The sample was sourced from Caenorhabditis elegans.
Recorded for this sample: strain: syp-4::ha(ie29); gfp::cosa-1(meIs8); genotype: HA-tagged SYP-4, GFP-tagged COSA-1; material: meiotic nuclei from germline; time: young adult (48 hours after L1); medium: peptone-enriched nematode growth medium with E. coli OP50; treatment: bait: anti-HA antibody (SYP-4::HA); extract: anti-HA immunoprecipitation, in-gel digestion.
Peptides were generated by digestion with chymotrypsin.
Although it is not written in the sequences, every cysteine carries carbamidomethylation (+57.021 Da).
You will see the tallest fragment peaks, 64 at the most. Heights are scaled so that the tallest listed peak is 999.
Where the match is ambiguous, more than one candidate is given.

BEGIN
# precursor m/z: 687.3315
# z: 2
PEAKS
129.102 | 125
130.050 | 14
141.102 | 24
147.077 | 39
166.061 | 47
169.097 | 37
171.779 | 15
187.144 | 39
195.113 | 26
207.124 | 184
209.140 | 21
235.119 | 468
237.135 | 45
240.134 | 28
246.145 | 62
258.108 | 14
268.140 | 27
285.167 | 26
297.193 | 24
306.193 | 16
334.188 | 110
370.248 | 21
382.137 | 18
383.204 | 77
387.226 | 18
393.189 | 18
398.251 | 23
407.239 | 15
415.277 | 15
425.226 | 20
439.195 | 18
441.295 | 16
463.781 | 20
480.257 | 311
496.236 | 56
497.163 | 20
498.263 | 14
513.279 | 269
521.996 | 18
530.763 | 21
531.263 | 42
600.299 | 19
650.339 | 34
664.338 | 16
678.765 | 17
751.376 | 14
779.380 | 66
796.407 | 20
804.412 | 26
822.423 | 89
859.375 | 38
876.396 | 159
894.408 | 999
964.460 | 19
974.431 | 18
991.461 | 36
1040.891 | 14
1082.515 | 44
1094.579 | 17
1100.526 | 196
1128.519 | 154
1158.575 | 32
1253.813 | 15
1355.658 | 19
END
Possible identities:
#1 QRIDHEDPHVQ (confidence 99%)
Theoretical neutral mass: 1372.6484 Da
Error: +0.1 ppm
Bonds covered: 9 of 10
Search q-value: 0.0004
Organism: Caenorhabditis elegans
Cleavage: one end was not made by the enzyme
Order taken from the database: Q1-R2
Peak annotations:
894.408: b7
235.119: int PH
480.257: y4
513.279: b4
1100.526: a9
207.124: int PH-CO
876.396: b7-H2O
1128.519: b9
334.188: int PHV
383.204: y3
779.380: b6
246.145: y2
496.236: b8^2
237.135: int HV
147.077: y1
991.461: b8
650.339: b5
268.140: b2-NH3
285.167: b2
398.251: b3
209.140: int HV-CO
497.163: int DHED
382.137: int DHE
439.195: b7-NH3^2
974.431: b8-NH3
130.050: y1-NH3